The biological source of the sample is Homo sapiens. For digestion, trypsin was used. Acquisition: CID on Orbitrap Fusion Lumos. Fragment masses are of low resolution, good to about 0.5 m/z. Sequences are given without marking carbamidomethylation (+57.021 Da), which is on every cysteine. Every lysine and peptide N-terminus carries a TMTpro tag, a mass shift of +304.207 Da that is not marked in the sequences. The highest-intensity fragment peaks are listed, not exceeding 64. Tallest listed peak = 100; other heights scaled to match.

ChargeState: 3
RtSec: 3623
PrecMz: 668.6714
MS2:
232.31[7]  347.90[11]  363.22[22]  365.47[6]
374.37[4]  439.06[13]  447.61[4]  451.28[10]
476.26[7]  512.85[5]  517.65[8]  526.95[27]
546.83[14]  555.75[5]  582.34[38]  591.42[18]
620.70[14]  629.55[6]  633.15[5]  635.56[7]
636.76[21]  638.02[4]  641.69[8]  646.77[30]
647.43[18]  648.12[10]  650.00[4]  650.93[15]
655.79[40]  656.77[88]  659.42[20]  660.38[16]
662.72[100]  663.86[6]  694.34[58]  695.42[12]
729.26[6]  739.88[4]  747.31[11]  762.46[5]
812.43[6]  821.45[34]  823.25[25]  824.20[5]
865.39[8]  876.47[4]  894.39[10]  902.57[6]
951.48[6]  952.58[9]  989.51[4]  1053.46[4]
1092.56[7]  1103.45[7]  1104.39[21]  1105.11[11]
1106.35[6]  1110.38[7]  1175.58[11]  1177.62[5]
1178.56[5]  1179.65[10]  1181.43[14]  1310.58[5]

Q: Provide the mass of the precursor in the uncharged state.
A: 2002.992 Da, i.e. (m/z − 1.00728) × 3.

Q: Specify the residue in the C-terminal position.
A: Arginine, R.

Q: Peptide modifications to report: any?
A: Modifications to report: none.

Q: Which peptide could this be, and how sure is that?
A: NLQSFGTEEPAYSTR (prob. 0.99)

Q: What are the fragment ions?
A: 662.72 is prec-H2O+++, 694.34 is y6, 655.79 is b9++, 582.34 is b8-H2O++, 821.45 is b12++, 646.77 is b9-H2O++, 526.95 is b7++, 823.25 is y7, 363.22 is y3, 591.42 is b8++, 620.70 is y11-NH3++ or y11-H2O++, 546.83 is y10-H2O++, 1181.43 is b8, 695.42 is y6 iso1, 347.90 is y6++, 747.31 is b4, 894.39 is b5, 952.58 is y8, 517.65 is b7-H2O++, 1110.38 is y10, 812.43 is b12-H2O++, 951.48 is b6, 729.26 is b4-H2O, 629.55 is y11++, 1310.58 is b9, 555.75 is y10++, 824.20 is y7 iso1, 1053.46 is y9, 876.47 is b5-H2O, 739.88 is b11++